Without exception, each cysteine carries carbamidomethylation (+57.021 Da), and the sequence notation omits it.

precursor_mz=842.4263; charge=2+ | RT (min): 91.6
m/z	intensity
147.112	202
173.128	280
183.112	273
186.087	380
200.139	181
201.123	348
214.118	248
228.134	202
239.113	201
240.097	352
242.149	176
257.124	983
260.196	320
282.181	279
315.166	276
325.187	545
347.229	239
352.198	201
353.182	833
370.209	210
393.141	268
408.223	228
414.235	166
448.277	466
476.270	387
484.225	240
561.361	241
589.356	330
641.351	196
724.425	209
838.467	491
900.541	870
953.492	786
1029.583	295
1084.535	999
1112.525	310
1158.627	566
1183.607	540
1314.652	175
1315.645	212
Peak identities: 147.112: y1 +K, 260.196: y2 +I, 347.229: y3 +S, 448.277: y4 +T, 561.361: y5 +L, 724.425: y6 +Y, 838.467: y7 +N, 953.492: y8 +N(+0.98), 1084.535: y9 +M, 1183.607: y10 +V, 1314.652: y11 +M, 186.087: b2 +QG, 257.124: b3 +A, 370.209: b4 +L, 239.113: b3-H2O, 240.097: b3-NH3, 352.198: b4-H2O, 353.182: b4-NH3, 484.225: b5-NH3, 173.128: int SI-CO, 183.112: int SI-H2O, 201.123: int SI, 242.149: int GAL, 393.141: int N(+0.98)NY, 1315.645: y11 13C
Best candidate: QGALMVMN(+0.98)NYLTSIK
Match probability: 95%
Modifications: deamidation on N8 | Chemical formula: C73H122N18O23S2 | Monoisotopic mass: 1682.8372 Da | Share of listed intensity explained: 65% | Bonds covered: 13 of 14 | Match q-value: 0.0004 | Protein: Amine oxidase domain-containing protein (g.28406, A0A1B6GBZ3) | Precursor neutral mass: 1682.838 Da | Stretches of unproven order: Q1-G2

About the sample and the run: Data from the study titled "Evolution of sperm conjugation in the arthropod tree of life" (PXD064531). Recorded for this sample: organism: Cuerna striata; material: spermatostyles (pooled from several males); extract: SDS-PAGE gel slice, in-gel tryptic digest; fraction: gel slice 2. Digestion enzyme: trypsin. Data were collected on Orbitrap Fusion Lumos.